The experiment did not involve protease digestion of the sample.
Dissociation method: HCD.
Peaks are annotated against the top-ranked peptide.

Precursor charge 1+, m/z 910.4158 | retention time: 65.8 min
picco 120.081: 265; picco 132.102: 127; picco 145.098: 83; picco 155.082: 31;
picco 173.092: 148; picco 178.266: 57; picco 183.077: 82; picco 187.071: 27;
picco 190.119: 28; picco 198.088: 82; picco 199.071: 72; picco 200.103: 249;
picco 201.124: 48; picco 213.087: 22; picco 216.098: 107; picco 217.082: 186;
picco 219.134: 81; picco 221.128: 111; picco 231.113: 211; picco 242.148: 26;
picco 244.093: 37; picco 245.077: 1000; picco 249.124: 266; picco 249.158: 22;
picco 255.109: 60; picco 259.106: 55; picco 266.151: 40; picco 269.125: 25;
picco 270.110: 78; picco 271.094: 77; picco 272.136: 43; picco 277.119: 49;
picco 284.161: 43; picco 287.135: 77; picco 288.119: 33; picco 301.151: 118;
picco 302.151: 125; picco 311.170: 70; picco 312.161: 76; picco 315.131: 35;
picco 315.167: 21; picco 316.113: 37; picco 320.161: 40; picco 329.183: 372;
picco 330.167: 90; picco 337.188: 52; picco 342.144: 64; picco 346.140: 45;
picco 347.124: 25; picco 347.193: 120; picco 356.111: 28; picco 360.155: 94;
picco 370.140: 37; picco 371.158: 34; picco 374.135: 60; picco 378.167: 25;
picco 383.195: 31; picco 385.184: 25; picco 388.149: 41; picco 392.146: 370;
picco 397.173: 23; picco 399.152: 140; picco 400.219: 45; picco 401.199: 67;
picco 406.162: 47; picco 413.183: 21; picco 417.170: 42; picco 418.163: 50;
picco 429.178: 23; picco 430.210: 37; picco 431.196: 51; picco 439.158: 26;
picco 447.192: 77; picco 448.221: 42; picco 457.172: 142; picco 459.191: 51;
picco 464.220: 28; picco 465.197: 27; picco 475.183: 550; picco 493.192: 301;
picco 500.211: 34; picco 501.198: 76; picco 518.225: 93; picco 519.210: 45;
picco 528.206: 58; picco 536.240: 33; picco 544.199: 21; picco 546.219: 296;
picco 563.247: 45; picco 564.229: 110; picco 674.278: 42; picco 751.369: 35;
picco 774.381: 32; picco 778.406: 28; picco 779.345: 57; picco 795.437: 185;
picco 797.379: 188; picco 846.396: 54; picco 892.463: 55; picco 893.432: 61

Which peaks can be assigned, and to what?
245.08 (b2), 475.18 (b4-18), 329.18 (y3-18), 392.15 (b3), 493.19 (b4), 546.22 (b5-18), 120.08 (F immonium), 217.08 (a2), 132.10 (y1), 302.15 (int(FTA-18)), 347.19 (y3), 301.15 (int(TAQ)), 564.23 (b5), 360.16 (int(EFT-18)), 219.13 (y2), 287.14 (int(AQS)), 401.20 (y4-17), 201.12 (y2-18), 400.22 (y4-18), 674.28 (b6-18), 448.22 (int(FTAQ)), 320.16 (int(FTA)), 465.20 (a4), 269.13 (int(AQS-18)), 378.17 (int(EFT))

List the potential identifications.
DEFTAQSI
Chance of being right: 99%

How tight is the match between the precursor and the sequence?
A theoretical m/z of 910.4153 puts the error at +0.6 ppm.

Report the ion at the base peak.
m/z 245.077: b2, the first 2 residues (DE), charge 1+.

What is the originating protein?
RAC-beta serine/threonine-protein kinase (AKT2, P31751), residues 441 to 448.